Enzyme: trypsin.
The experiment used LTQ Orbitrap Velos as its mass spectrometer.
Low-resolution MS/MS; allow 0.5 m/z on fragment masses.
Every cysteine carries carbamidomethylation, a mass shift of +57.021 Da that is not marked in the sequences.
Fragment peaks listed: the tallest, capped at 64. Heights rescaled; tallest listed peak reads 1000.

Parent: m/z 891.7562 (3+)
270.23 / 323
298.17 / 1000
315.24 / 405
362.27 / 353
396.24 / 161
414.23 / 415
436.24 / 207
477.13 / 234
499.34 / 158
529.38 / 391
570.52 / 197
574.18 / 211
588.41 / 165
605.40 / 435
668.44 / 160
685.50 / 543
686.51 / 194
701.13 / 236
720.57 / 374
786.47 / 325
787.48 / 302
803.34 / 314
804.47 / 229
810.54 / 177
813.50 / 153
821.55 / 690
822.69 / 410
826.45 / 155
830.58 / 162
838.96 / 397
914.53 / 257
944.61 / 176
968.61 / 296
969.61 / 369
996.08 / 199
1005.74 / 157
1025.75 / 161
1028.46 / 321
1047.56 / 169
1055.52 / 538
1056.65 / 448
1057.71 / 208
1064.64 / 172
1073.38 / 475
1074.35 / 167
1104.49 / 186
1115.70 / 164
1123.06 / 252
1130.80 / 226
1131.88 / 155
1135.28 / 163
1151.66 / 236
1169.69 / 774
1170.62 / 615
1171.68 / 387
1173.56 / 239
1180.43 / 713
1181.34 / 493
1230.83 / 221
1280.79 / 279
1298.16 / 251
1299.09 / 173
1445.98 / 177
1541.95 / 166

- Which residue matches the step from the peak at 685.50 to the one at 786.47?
  The residue mass of threonine (T) is 101.05, which matches the gap of 100.97.

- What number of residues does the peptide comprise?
  Residues: 23.

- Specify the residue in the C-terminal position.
  It is lysine (K).

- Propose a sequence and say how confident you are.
  WKVDGVTQNSNFQNSFTDQDSKK
Conf.: 0.99

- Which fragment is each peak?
  b2 at 315.24 | y3 at 362.27 | b3-H2O at 396.24 | b3 at 414.23 | y4 at 477.13 | b4 at 529.38 | y5-NH3 at 588.41 | y5 at 605.40 | b6-NH3 at 668.44 | b6 at 685.50 | b6 13C at 686.51 | y6 at 720.57 | b7 at 786.47 | y7 at 821.55 | y7 13C at 822.69 | b8 at 914.53 | y16(2+) at 944.61 | y8 at 968.61 | b9 at 1028.46 | y9 at 1055.52 | y9 13C at 1056.65 | y19(2+) at 1073.38 | b10 at 1115.70 | y20(2+) at 1130.80 | y10-H2O at 1151.66 | y10 at 1169.69 | y10 13C at 1170.62 | y21(2+) at 1180.43

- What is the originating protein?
  Ig-like domain-containing protein (JEQ12_013893, A0A836A6X3), residues 47 to 69.

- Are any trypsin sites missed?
  The missed-cleavage count is 2, with no cut after K2 and K22.

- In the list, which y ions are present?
  y3, y4, y5, y6, y7, y8, y9, y10, y16, y19, y20 and y21.

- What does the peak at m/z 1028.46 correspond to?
  m/z 1028.46 is labelled b9, which refers to the first 9 residues (WKVDGVTQN), charge 1+.